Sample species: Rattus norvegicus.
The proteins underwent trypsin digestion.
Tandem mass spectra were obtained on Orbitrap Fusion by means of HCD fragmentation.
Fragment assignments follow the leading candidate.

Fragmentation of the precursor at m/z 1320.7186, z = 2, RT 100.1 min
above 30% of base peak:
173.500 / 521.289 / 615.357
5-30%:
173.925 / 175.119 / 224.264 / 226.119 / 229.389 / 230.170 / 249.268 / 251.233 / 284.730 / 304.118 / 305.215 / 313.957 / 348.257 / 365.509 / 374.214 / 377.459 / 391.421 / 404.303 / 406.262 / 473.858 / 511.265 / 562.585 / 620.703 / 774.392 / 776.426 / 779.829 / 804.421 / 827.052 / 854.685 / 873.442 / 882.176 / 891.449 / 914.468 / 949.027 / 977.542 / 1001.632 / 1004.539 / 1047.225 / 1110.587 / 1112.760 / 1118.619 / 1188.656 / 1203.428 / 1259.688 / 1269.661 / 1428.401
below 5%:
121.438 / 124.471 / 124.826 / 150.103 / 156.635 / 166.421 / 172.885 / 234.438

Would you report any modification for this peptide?
Yes. To report: a TMTpro tag on the N-terminus.

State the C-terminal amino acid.
It is arginine (R).

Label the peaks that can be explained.
175.119 y_1, 305.215 cleaved tag, 374.214 y_3, 406.262 b_1, 521.289 b_2, 615.357 y_5, 776.426 a_4, 804.421 b_4, 873.442 b_5-H2O, 891.449 b_5, 914.468 y_8, 1004.539 b_6, 1110.587 y_10, 1188.656 b_8, 1259.688 b_9

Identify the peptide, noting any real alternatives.
[TMTpro]-TDPWSLLAALGTPVPSDLQAQR
Reliability: very strong